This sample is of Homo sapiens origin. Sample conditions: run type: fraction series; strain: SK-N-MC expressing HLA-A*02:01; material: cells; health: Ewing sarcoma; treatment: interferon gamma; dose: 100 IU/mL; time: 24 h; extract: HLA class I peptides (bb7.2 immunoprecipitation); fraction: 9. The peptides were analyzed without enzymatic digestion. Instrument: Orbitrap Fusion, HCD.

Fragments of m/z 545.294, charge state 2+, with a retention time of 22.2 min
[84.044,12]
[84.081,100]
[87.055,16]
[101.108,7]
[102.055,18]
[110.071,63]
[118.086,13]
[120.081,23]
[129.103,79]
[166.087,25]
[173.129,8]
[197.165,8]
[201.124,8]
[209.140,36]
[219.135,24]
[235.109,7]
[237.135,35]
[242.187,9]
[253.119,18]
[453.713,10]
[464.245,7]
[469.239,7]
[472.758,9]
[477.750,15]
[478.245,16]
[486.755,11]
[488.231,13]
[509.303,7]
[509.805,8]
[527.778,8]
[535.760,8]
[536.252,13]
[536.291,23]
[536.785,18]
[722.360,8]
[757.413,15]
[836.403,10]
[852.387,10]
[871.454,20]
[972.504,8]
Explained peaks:
  118.086 y1
  219.135 y2
  242.187 b2
  757.413 b6
  871.454 b7
  972.504 b8
  486.755 b8²⁺
  201.124 y2-H2O
  477.750 b8-H2O²⁺
  478.245 b8-NH3²⁺
  101.108 a1
  536.291 parent-H2O²⁺
  536.785 parent-NH3²⁺
  84.044 imm E-H2O
  84.081 imm K-NH3
  87.055 imm N
  102.055 imm E
Call: KLKEEENTV
Assignment confidence: almost certain, 99%
Modified residues: none
Explained intensity: 44%
Backbone bonds with an ion: 4 of 8
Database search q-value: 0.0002
Protein match: Fructosamine-3-kinase (FN3K, Q9H479)
Protein positions: 120-128
Taxon: Homo sapiens
Measured neutral mass: 1088.573 Da
Order not fixed by the main ion series: K1-L2, K3-E6